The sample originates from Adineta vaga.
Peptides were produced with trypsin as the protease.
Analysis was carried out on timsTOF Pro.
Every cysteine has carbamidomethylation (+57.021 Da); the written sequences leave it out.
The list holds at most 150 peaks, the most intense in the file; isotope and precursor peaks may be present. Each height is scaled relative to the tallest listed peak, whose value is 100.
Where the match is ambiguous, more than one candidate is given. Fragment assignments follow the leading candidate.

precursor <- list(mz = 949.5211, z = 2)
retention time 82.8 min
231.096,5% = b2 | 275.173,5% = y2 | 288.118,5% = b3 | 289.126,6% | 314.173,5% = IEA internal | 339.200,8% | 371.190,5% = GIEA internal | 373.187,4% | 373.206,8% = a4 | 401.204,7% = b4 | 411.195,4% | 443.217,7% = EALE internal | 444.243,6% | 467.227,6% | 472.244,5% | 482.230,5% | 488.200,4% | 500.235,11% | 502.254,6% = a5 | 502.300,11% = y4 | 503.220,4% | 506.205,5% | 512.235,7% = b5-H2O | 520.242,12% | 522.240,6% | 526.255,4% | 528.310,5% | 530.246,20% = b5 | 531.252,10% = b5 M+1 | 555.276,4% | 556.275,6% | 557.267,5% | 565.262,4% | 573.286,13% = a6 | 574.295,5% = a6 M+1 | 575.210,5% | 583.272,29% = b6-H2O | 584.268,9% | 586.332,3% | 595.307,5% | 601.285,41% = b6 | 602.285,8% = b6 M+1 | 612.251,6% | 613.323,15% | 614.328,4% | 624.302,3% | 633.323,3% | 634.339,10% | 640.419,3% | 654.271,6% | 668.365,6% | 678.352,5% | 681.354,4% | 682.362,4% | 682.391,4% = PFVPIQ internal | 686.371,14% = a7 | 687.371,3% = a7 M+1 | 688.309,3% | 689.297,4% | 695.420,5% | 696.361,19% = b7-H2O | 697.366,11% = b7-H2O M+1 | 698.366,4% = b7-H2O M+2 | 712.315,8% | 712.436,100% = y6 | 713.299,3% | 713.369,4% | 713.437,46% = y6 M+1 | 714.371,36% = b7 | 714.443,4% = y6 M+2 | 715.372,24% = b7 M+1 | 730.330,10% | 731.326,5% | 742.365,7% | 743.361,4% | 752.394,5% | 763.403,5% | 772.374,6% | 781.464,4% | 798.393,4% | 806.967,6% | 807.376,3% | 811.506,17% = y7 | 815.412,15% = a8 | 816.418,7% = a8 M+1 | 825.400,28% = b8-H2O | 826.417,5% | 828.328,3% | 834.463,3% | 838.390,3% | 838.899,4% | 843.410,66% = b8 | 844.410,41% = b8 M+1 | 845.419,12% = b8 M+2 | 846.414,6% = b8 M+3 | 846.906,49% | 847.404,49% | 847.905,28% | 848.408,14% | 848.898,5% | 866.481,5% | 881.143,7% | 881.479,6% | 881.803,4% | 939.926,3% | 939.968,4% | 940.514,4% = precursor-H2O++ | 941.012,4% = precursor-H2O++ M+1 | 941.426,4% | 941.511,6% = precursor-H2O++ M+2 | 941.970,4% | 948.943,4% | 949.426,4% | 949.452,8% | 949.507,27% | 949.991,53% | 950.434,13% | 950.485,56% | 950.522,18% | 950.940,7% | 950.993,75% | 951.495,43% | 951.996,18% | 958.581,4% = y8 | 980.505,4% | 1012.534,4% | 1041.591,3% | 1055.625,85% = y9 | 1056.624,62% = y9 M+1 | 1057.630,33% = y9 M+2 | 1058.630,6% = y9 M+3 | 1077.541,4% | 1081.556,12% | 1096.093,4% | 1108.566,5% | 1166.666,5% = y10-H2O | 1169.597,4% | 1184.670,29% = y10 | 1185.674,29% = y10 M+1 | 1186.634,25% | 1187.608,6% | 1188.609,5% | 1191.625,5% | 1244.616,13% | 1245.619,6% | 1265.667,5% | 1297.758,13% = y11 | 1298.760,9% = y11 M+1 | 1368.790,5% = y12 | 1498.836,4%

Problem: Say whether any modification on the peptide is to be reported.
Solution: No.

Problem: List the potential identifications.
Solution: TEGIEALEPFVPIQVQK (0.99)
Likely co-fragmented peptide: GFPGYMYTDLATIYER, 2+, precursor 948.95. Ions: y3 467.227, y5 681.354, y6 752.394, y8 980.505, y9 1081.556, y10 1244.616